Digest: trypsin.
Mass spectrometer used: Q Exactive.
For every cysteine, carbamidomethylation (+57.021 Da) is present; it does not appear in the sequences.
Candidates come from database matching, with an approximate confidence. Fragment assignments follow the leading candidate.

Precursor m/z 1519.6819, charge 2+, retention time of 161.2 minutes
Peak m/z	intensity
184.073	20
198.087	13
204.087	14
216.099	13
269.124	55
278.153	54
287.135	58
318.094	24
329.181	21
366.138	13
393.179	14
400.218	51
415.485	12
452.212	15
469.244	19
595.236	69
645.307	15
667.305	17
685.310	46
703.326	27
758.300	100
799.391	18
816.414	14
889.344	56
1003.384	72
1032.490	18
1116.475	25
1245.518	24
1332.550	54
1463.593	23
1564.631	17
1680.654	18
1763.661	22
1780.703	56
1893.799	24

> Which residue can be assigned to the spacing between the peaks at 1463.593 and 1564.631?
A difference of 101.038 is observed; it matches threonine (T), residue mass 101.048.

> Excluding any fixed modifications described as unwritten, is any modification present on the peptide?
The answer is no.

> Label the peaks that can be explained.
ion	m/z
y2	278.153
y3	393.179
y5	595.236
y6	758.300
y7	889.344
y8	1003.384
y9	1116.475
y10	1245.518
y11	1332.550
y12	1463.593
y13	1564.631
y15	1780.703
y16	1893.799
b3	287.135
b4	400.218
b7	703.326
b8	816.414
b10	1032.490
y15-NH3	1763.661
b3-H2O	269.124
b5-H2O	469.244
b7-H2O	685.310
b8-NH3	799.391
SQ-H2O internal	198.087
SQ internal	216.099
SDD internal	318.094
SQL internal	329.181

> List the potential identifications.
ASQLSSELDTLITDTMSELNMYSDDMK [near certain]

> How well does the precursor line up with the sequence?
Theoretical m/z = 1519.6800, thus error = +1.3 ppm.

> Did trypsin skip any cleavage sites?
None were missed.

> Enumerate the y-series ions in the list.
y2, y3, y5, y6, y7, y8, y9, y10, y11, y12, y13, y15 and y16.

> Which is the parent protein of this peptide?
Apolipoprotein Ea (apoea, A0A1S3M355), residues 58 to 84.